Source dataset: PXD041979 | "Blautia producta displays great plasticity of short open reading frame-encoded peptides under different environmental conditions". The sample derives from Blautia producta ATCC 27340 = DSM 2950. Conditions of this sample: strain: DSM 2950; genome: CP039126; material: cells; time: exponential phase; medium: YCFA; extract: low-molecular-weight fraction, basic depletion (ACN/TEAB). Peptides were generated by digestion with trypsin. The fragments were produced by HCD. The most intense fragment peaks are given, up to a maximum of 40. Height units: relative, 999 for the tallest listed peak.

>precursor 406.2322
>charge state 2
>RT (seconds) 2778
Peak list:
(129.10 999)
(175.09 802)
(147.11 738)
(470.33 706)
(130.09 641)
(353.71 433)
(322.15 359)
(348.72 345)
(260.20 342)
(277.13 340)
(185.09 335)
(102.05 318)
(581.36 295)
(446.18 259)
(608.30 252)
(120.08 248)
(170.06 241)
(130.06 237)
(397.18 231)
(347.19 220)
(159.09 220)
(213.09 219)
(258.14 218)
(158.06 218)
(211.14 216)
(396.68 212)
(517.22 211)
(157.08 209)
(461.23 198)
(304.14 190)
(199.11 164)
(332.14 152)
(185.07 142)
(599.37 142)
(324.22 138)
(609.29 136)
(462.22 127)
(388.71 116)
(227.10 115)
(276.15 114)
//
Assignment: DPEPILK
Confidence: very strong
Elemental formula: C37H62N8O12
Monoisotopic mass: 810.4487 Da
Error: +1.4 ppm
Bonds covered: 5 of 6
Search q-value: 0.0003
From protein: Dihydropteroate synthase (GXM18_01145, A0ABX6J5X4)
Position in protein: 26-32
Observed mass: 810.450 Da
What each peak is: 102.05: imm(E); 129.10: y_1-H2O; 130.09: y_1-NH3; 147.11: y_1; 185.09: a_2; 213.09: b_2; 260.20: y_2; 324.22: int PIL; 348.72: y_6^2+; 470.33: y_4; 581.36: y_5-H2O; 599.37: y_5